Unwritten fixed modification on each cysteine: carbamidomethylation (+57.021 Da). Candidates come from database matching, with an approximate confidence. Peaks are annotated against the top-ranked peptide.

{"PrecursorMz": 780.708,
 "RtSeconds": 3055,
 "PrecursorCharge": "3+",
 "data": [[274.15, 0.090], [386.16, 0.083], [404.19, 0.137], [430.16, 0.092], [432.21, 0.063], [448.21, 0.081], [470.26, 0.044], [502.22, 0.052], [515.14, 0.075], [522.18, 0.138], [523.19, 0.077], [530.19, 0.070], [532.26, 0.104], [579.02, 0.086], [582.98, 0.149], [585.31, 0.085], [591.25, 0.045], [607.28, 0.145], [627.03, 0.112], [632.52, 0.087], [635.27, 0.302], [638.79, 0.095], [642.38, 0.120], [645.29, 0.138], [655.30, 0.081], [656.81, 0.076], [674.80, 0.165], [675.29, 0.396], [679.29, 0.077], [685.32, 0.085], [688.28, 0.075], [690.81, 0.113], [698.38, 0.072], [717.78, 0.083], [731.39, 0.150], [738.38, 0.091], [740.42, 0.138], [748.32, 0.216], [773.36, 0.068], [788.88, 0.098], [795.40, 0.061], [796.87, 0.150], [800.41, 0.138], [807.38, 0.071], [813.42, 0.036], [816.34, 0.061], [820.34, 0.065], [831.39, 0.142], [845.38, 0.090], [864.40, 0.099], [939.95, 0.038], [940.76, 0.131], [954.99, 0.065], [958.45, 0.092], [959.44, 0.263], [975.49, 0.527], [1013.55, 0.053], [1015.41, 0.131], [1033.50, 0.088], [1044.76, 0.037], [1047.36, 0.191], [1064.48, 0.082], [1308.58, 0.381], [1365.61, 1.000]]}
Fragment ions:
532.26 → y(4)
807.38 → y(6)
404.19 → y(6)++
1064.48 → y(8)
1308.58 → y(10)
1365.61 → y(11)
796.87 → y(13)++
522.18 → b(4)
635.27 → b(5)
975.49 → b(8)
674.80 → y(11)-NH3++
845.38 → b(7)-NH3
958.45 → b(8)-NH3
470.26 → internal DQIL
Top candidate: YDDQILNLGPFEQQFNENR (confidence 90%)
Chemical formula: C103H150N28O35 | Protein match: Carbohydrate family 9 binding domain-like (SAMN05444388_101140, A0A1M5FWE4) | Residues: 282-300 | Taxon: Flavobacterium johnsoniae | Order taken from the database: Y1-Q4, N7-L8, P10-F11, E12-Q13, Q14-F15, N16-R19

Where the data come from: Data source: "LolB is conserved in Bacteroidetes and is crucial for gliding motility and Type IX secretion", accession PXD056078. The sample was prepared from Flavobacterium johnsoniae. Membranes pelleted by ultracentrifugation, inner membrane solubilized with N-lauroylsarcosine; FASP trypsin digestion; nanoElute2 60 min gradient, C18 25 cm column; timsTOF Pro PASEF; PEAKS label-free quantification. Protein cleavage by trypsin. The data come from timsTOF Pro.